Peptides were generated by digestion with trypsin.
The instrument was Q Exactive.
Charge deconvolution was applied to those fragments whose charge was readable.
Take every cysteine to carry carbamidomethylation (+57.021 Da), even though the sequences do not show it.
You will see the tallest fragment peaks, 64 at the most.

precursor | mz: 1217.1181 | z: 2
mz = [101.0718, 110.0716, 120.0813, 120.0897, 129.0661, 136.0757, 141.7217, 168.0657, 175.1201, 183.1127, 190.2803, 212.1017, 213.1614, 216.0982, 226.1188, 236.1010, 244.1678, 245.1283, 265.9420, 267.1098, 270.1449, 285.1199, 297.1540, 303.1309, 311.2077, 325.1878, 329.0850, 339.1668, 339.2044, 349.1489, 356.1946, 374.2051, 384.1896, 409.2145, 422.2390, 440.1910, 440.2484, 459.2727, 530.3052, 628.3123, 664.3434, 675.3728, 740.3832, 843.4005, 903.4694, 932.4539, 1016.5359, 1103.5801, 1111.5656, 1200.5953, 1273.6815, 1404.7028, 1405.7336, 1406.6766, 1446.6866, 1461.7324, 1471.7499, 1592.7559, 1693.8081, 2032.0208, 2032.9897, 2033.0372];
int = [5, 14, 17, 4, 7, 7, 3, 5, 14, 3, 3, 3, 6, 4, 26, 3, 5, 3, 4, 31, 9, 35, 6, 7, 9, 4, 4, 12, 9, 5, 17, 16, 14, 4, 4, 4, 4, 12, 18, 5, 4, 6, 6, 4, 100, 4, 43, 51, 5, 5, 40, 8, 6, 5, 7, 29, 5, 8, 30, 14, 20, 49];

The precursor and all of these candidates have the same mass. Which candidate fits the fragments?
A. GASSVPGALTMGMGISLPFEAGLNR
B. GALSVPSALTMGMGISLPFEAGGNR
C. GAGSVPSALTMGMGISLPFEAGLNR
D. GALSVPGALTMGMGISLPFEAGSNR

Chosen: A (GASSVPGALTMGMGISLPFEAGLNR). The matched b and y ions number 15 for A, 2 for B, 13 for C and 2 for D.

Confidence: very high
Identified fragments:
175.1201	y1
459.2727	y4
530.3052	y5
903.4694	y8
1016.5359	y9
1103.5801	y10
1273.6815	y12
1404.7028	y13
1461.7324	y14
1693.8081	y16
129.0661	b2
216.0982	b3
303.1309	b4
740.3832	b9
2032.0208	b22
285.1199	b4-18
384.1896	b5-18
101.0718	a2
226.1188	internal-PGA
245.1283	internal-PF
325.1878	internal-VPGA
339.2044	internal-PGAL
356.1946	internal-AGLN
440.2484	internal-PGALT
120.0813	F immonium